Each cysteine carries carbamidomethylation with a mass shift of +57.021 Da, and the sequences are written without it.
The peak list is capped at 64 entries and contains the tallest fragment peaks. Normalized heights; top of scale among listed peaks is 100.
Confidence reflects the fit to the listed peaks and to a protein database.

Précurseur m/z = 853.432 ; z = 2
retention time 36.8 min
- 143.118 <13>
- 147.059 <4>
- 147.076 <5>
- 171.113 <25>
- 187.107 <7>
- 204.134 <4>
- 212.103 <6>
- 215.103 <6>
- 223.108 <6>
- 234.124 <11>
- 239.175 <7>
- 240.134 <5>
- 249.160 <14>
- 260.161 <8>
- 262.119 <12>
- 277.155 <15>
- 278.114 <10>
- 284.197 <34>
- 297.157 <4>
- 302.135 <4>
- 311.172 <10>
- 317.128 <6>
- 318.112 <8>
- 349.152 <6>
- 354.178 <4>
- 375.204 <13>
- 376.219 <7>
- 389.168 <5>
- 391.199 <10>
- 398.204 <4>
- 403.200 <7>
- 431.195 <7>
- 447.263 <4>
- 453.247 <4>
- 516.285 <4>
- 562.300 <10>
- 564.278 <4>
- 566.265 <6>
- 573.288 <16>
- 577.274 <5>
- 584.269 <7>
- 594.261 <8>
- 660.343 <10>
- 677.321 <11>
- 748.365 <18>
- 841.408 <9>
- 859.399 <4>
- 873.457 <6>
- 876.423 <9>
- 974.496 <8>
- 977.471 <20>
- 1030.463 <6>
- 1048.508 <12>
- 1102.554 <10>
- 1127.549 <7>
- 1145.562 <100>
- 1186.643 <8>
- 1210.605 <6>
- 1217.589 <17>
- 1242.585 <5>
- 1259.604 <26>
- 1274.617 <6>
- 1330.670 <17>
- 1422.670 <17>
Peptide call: unidentified
Neutral mass: 1704.849 Da

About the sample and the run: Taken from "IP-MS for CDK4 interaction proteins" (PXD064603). The material is from Homo sapiens. Sample details: strain: HEK-293T; material: cells; genotype: Flag empty vector; treatment: anti-Flag immunoprecipitation; time: 48 h after transfection; extract: Flag M2-agarose pull-down, SDS-PAGE. The digesting enzyme was trypsin. Fragmentation by HCD; spectra measured on Orbitrap Fusion Lumos.